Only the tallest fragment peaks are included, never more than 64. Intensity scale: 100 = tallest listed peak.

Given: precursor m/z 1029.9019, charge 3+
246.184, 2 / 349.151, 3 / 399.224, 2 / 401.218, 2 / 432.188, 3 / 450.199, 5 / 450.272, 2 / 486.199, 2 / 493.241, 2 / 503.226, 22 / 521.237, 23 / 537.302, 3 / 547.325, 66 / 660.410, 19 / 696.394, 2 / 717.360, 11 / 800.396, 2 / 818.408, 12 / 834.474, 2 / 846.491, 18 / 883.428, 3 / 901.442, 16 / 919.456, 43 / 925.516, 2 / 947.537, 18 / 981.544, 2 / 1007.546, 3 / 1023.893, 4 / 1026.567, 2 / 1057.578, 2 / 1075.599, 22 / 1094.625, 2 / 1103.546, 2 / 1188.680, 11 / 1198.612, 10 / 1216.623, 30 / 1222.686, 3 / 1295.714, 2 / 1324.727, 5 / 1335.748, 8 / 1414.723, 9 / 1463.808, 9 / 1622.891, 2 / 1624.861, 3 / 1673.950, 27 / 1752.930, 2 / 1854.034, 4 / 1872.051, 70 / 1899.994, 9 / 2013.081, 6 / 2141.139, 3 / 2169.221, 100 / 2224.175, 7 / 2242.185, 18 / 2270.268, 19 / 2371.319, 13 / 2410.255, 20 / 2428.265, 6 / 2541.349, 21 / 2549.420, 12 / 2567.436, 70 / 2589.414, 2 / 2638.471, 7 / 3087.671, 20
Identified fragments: 246.184: y2 +VK | 450.272: y4 +GF | 547.325: y5 +P | 660.410: y6 +L | 846.491: y7 +W | 947.537: y8 +T | 1075.599: y9 +Q | 1188.680: y10 +L | 1335.748: y11 +F | 1463.808: y12 +Q | 1673.950: y14 +PI | 1872.051: y16 +PT | 2169.221: y19 +PSI | 2270.268: y20 +T | 2371.319: y21 +T | 2567.436: y23 +PV | 2638.471: y24 +A | 349.151: b3 +SNF | 450.199: b4 +T | 521.237: b5 +A | 717.360: b7 +PV | 818.408: b8 +T | 919.456: b9 +T | 1103.546: b11 +PS | 1216.623: b12 +I | 1414.723: b14 +PT | 1624.861: b16 +PI | 1752.930: b17 +Q | 1899.994: b18 +F | 2013.081: b19 +L | 2141.139: b20 +Q | 2242.185: b21 +T | 2428.265: b22 +W | 2541.349: b23 +L | 1057.578: y9-H2O | 1854.034: y16-H2O | 2549.420: y23-H2O | 432.188: b4-H2O | 503.226: b5-H2O | 800.396: b8-H2O | 901.442: b9-H2O | 1198.612: b12-H2O | 2224.175: b21-H2O | 2410.255: b22-H2O | 493.241: a5 | 1023.893: precursor-H2O+++ | 3087.671: precursor | 399.224: internal-PVTT | 401.218: internal-TWL | 537.302: internal-PTPIQ
Matches:
1. SNFTAPVTTPSIPTPIQFLQTWLPGFVK 90%
Modified residues: none | Calculated monoisotopic mass: 3086.6481 Da | Precursor mass error: +11.6 ppm | Intensity explained: 96% | Bond coverage: 19 of 27 | Protein: Capsid and scaffold protein (A0A6M4B771) | Position in protein: 65-92 | Precursor neutral mass: 3086.684 Da | Stretches of unproven order: S1-F3, P6-V7, P10-S11, P13-T14, P15-I16, G25-F26, V27-K28

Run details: Enzyme used for proteolysis: trypsin. Instrument used: timsTOF HT.